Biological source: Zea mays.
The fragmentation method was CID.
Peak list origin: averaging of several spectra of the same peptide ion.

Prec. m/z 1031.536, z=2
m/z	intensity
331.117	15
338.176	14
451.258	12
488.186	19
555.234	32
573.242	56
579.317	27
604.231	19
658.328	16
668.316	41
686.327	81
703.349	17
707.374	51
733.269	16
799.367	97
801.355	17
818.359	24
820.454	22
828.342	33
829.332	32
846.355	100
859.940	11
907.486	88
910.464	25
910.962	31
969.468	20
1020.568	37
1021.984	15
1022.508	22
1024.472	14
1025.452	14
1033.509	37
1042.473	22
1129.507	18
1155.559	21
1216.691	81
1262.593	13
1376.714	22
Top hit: EITNDLC[+57.0215]PVLSIQQLYR, 0.99
Backbone bonds with an ion: 12 of 16
Annotation:
int. TND 331.117
y_2 338.176
y_3 451.258
b_5-H2O 555.234
b_5 573.242
y_4 579.317
a_6 658.328
b_6-H2O 668.316
b_6 686.327
y_5 707.374
a_7 818.359
y_6 820.454
b_7-H2O 828.342
b_7-NH3 829.332
b_7 846.355
y_14²⁺ 859.940
y_7 907.486
y_15²⁺ 910.464
y_15²⁺ 13C 910.962
y_8 1020.568
p-H2O²⁺ 1022.508
b_9-H2O 1024.472
b_9-NH3 1025.452
b_9 1042.473
b_10 1155.559
y_10 1216.691
y_11 1376.714